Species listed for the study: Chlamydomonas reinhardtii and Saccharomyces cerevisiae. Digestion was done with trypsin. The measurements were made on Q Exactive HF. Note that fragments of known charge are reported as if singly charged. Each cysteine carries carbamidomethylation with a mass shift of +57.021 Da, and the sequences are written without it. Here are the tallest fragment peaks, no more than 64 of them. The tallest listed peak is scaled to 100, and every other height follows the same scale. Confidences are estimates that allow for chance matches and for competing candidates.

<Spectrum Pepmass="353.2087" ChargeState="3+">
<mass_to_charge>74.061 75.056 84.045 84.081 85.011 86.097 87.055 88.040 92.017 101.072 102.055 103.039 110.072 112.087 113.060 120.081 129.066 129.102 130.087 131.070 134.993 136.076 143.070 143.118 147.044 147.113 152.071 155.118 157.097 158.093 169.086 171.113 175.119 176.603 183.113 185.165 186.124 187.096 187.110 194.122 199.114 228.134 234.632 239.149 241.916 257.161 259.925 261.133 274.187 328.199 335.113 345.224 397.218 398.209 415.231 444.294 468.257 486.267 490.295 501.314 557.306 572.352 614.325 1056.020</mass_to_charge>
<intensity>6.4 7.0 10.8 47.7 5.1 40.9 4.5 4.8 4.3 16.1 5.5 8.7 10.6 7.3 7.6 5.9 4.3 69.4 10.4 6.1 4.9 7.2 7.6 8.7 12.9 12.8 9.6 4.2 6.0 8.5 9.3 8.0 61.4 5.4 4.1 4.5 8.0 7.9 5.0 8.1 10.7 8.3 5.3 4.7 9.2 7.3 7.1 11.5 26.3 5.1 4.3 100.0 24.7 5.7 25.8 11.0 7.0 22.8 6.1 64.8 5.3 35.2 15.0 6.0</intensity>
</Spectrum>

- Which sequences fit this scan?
  KGQTAAGVAVR
Probability: 99%

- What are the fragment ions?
  175.119 (y1 +R), 274.187 (y2 +V), 345.224 (y3 +A), 444.294 (y4 +V), 501.314 (y5 +G), 572.352 (y6 +A), 186.124 (b2 +KG), 415.231 (b4 +QT), 486.267 (b5 +A), 557.306 (b6 +A), 614.325 (b7 +G), 158.093 (y1-NH3), 257.161 (y2-NH3), 328.199 (y3-NH3), 397.218 (b4-H2O), 398.209 (b4-NH3), 199.114 (b4-H2O^2+), 468.257 (b5-H2O), 234.632 (b5-H2O^2+), 129.066 (int(AG)), 129.102 (int(GV-CO)), 143.118 (int(VA-CO)), 157.097 (int(GV)), 171.113 (int(VA)), 228.134 (int(AGV)), 74.061 (Imm-T), 84.045 (Imm-Q-NH3), 84.081 (Imm-K-NH3), 101.072 (Imm-Q), 112.087 (Imm-R-NH3)